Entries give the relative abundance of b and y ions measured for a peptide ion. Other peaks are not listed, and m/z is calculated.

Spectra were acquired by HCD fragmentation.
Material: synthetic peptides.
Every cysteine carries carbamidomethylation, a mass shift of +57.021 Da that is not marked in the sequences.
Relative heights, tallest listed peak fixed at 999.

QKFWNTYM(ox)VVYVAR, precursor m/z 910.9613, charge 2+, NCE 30
175.12(218) "y1";
246.16(345) "y2";
257.16(345) "b2";
345.22(218) "y3";
404.23(999) "b3";
508.29(708) "y4";
590.31(182) "b4";
607.36(472) "y5";
704.35(36) "b5";
706.42(381) "y6";
788.39(127) "b12++";
805.40(54) "b6";
846.93(418) "y13++";
853.46(418) "y7";
1016.52(563) "y8";
1117.57(581) "y9";
1231.61(963) "y10";
1417.69(763) "y11";
1564.76(926) "y12"

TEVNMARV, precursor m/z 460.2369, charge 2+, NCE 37
118.09(90) "y1";
231.10(629) "b2";
274.19(80) "y2";
345.22(150) "y3";
476.26(190) "y4";
590.31(999) "y5";
689.38(759) "y6";
818.42(110) "y7"

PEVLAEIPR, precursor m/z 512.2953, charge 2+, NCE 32
175.12(40) "y1";
227.10(999) "b2";
272.17(120) "y2";
326.17(440) "b3";
385.26(160) "y3";
439.26(60) "b4";
510.29(20) "b5";
514.30(170) "y4";
585.34(539) "y5";
639.33(20) "b6";
698.42(669) "y6";
797.49(749) "y7";
926.53(370) "y8"

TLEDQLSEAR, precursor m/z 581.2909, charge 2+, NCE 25
175.12(30) "y1";
215.14(639) "b2";
246.16(100) "y2";
344.18(130) "b3";
375.20(80) "y3";
459.21(60) "b4";
462.23(380) "y4";
474.23(80) "y8++";
530.77(90) "y9++";
575.31(250) "y5";
587.27(50) "b5";
700.35(50) "b6";
703.37(150) "y6";
818.40(390) "y7";
947.44(999) "y8";
1060.53(10) "y9"

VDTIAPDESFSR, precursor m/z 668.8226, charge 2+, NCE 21
215.10(60) "b2";
316.15(200) "b3";
419.19(40) "y7++";
429.23(150) "b4";
454.71(60) "y8++";
496.25(20) "y4";
500.27(360) "b5";
511.25(10) "y9++";
561.77(140) "y10++";
619.29(10) "y11++";
625.29(20) "y5";
740.32(20) "y6";
837.37(999) "y7";
908.41(539) "y8";
1021.49(70) "y9";
1122.54(40) "y10";
1237.57(10) "y11"

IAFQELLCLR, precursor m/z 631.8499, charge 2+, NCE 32
175.12(160) "y1";
185.13(529) "b2";
288.20(110) "y2";
332.20(80) "b3";
337.70(20) "y5++";
448.23(480) "y3";
460.26(30) "b4";
466.26(110) "y7++";
539.79(60) "y8++";
561.32(569) "y4";
589.30(70) "b5";
674.40(609) "y5";
702.38(20) "b6";
803.44(999) "y6";
931.50(500) "y7";
1078.57(400) "y8";
1149.61(230) "y9"

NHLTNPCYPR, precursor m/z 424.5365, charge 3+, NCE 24
175.12(100) "y1";
218.12(30) "y3++";
252.11(190) "b2";
272.17(230) "y2";
298.14(20) "y4++";
339.17(80) "b6++";
346.66(999) "y5++";
365.19(150) "b3";
419.19(40) "b7++";
435.24(480) "y3";
466.24(120) "b4";
580.28(230) "b5";
595.27(400) "y4";
692.32(170) "y5"

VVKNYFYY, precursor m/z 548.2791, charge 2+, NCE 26
182.08(999) "y1";
199.14(160) "b2";
345.14(450) "y2";
376.21(60) "b6++";
441.28(30) "b4";
457.74(50) "b7++";
492.21(30) "y3";
604.35(100) "b5";
751.41(519) "b6";
897.41(659) "y6";
914.48(440) "b7";
996.48(140) "y7"

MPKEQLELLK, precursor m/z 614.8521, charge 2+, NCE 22
147.11(120) "y1";
229.10(70) "b2";
260.20(70) "y2";
357.20(80) "b3";
373.28(60) "y3";
485.26(40) "b8++";
486.24(40) "b4";
500.81(999) "y8++";
502.32(20) "y4";
541.80(40) "b9++";
549.33(689) "y9++";
727.38(30) "b6";
743.47(60) "y6";
856.42(50) "b7";
872.51(150) "y7";
969.51(60) "b8";
1000.60(110) "y8";
1082.59(110) "b9";
1097.66(100) "y9"

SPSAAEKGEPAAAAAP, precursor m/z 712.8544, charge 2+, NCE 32
116.07(390) "y1";
185.09(90) "b2";
187.11(280) "y2";
272.12(50) "b3";
343.16(50) "b4";
414.20(90) "b5";
477.73(40) "b10++";
513.25(190) "b11++";
543.24(90) "b6";
548.77(619) "b12++";
584.29(999) "b13++";
619.80(320) "b14++";
655.32(40) "b15++";
754.37(50) "y9";
857.40(200) "b9";
954.45(40) "b10";
1025.49(70) "b11";
1096.53(130) "b12";
1167.56(100) "b13";
1238.60(80) "b14";
1309.64(70) "b15"

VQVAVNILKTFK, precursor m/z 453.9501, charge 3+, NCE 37
147.11(300) "y1";
228.13(999) "b2";
294.18(280) "y2";
327.20(260) "b3";
375.25(30) "y6++";
395.23(500) "y3";
398.24(240) "b4";
432.27(120) "y7++";
481.81(110) "y8++";
497.31(50) "b5";
517.32(110) "y9++";
523.32(430) "y4";
566.86(20) "y10++";
607.37(70) "b11++";
636.41(579) "y5";
749.49(260) "y6";
863.53(529) "y7";
962.60(140) "y8";
1033.64(140) "y9"